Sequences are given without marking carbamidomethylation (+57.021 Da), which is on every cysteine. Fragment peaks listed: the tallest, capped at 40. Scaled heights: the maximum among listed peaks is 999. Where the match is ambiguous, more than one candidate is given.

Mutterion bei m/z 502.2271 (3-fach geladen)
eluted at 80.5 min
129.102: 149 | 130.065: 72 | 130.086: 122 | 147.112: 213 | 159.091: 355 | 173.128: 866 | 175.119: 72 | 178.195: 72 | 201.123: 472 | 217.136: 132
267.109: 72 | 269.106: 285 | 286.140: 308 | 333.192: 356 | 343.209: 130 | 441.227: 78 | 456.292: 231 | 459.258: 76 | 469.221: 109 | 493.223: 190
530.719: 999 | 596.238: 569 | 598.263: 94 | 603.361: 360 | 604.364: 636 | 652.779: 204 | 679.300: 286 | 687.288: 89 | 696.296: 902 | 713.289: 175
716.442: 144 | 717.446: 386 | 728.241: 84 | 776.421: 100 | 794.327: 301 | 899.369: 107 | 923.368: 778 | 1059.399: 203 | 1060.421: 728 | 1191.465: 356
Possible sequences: {"ISIMHEDWCWK": "very strong"}
Modifications: only the fixed ones
Calculated mass: 1503.6639 Da
Matched intensity: 71%
Neutral mass: 1503.659 Da
Order not fixed by the main ion series: none
Assignments: 129.102 [y1-H2O] | 130.086 [y1-NH3] | 147.112 [y1] | 159.091 [Imm-W] | 173.128 [a2] | 201.123 [b2] | 267.109 [int(HE)] | 269.106 [int(MH)] | 333.192 [y2] | 469.221 [int(SIMH)] | 493.223 [y3] | 530.719 [y7++] | 596.238 [y8++] | 652.779 [y9++] | 679.300 [y4] | 687.288 [y10-H2O++] | 696.296 [y10++] | 794.327 [y5] | 923.368 [y6] | 1060.421 [y7] | 1191.465 [y8]
Apparently also in the isolation window: ADVLFIAPR [z=2] - 175.119 [y1] | 286.140 [b3] | 343.209 [y3] | 456.292 [y4] | 603.361 [y5] | 716.442 [y6]

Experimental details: The biological source of the sample is Homo sapiens. Proteins were cut into peptides with trypsin. Measurements were performed with Orbitrap Fusion Lumos as the instrument.